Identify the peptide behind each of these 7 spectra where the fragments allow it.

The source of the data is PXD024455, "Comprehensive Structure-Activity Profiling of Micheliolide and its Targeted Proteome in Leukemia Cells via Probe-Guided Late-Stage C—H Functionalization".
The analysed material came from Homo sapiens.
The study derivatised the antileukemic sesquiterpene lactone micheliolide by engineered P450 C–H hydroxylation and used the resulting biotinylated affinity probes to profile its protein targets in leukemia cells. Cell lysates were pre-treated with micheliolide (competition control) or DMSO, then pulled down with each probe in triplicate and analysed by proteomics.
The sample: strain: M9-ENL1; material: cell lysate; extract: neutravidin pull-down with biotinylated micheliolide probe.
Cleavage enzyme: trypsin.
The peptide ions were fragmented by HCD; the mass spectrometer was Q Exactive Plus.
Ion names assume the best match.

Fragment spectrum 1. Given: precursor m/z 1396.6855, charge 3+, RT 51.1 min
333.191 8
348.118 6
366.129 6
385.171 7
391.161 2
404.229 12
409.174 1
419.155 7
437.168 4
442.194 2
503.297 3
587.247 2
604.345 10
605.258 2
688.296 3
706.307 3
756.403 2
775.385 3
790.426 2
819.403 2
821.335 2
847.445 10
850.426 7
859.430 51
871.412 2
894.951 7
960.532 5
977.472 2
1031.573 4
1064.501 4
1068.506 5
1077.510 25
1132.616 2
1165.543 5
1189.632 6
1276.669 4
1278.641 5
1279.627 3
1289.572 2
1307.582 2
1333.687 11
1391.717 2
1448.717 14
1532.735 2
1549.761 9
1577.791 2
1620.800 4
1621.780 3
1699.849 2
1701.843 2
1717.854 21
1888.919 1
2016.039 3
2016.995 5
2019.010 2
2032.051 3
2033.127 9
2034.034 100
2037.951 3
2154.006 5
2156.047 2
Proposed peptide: unassigned

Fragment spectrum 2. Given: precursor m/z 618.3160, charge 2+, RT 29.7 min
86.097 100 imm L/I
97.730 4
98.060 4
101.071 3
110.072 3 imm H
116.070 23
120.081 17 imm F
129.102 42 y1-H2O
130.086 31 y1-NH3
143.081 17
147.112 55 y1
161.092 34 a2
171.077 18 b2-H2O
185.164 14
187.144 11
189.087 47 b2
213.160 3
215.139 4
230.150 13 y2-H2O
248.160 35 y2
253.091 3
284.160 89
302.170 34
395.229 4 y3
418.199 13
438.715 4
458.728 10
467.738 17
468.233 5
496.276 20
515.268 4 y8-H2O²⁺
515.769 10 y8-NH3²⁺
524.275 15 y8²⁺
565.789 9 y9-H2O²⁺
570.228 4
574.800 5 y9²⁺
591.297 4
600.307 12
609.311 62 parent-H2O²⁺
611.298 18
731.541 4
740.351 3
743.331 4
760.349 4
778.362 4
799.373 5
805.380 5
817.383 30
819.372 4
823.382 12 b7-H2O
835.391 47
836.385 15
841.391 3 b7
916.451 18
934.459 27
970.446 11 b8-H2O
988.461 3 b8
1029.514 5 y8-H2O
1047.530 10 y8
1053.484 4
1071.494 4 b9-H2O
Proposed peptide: STKHNIC(+57.02)FTK
Posterior probability: 0.40
Alternative assignments: other (confidence 0.60)

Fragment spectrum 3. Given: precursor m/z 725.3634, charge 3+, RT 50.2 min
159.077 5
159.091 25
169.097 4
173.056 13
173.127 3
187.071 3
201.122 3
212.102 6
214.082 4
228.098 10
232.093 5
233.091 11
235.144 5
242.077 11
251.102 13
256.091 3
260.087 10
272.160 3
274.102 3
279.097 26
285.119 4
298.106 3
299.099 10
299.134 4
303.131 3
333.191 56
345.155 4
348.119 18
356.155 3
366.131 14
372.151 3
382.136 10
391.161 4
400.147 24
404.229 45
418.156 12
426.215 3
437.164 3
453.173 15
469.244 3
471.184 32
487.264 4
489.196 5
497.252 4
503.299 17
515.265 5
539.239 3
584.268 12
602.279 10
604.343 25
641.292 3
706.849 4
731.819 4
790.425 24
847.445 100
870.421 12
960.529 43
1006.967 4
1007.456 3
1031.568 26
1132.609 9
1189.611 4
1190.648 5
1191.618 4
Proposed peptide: unassigned

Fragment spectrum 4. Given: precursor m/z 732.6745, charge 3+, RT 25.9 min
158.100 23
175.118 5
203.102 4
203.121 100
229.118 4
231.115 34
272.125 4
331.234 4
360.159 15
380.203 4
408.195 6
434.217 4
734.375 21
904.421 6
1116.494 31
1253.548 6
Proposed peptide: unknown

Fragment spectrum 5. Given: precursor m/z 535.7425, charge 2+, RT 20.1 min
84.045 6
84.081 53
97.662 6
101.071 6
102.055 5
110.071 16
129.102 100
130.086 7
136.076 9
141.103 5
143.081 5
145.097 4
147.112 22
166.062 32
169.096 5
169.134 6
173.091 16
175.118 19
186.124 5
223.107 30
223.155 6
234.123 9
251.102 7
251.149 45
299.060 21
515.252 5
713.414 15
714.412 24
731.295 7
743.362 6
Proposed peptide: unidentified

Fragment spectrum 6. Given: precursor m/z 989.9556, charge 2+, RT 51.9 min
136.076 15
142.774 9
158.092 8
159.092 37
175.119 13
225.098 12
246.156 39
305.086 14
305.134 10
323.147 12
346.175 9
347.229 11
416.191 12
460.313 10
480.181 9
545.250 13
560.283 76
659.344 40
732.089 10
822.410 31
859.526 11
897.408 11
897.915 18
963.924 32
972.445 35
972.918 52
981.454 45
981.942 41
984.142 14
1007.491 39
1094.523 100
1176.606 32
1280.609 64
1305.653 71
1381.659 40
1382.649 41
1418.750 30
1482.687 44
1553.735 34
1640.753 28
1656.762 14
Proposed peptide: not identified

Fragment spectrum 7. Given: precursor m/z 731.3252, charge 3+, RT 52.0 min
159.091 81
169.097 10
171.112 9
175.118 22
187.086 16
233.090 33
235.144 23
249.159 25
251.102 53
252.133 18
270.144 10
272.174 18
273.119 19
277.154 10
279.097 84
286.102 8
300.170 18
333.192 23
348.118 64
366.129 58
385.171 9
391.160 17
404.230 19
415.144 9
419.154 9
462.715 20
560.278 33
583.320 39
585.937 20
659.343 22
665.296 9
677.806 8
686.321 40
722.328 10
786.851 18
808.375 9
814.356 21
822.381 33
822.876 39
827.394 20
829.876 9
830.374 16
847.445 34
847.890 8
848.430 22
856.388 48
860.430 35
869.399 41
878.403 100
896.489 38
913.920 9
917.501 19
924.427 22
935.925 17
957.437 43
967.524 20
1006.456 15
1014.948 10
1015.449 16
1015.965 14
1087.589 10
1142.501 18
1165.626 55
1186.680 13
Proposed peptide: not identified